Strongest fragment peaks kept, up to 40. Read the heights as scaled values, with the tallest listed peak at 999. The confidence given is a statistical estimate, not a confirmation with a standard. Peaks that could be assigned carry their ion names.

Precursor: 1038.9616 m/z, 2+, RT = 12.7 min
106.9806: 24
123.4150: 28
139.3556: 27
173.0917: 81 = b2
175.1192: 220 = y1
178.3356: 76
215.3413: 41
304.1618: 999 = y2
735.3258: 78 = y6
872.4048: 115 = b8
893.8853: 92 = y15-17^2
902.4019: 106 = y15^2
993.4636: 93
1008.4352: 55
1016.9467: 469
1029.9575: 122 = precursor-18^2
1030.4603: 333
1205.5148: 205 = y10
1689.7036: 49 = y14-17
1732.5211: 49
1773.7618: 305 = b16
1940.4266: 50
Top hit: TATPC(cam)ANRPNC(cam)VSTQDER, strong
Modifications: carbamidomethylation on C5 and carbamidomethylation on C11
Precursor error: -1.3 ppm
Matched intensity: 66%
Bond coverage: 6 of 17
Protein: Uncharacterized protein (VC_2378, Q9KPI9)
Taxon: Vibrio cholerae
Precursor neutral mass: 2075.909 Da
Residues whose order the peaks leave open: T1-A2, P4-R8, P9-V12, S13-D16

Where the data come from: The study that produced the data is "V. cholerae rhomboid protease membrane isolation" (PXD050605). The sample comes from Vibrio cholerae O1 biovar El Tor str. N16961. Sample conditions: strain: N16961; material: membrane fraction; fraction: gel band 10. Digestion was done with trypsin. The mass spectrometer was Orbitrap Fusion Lumos.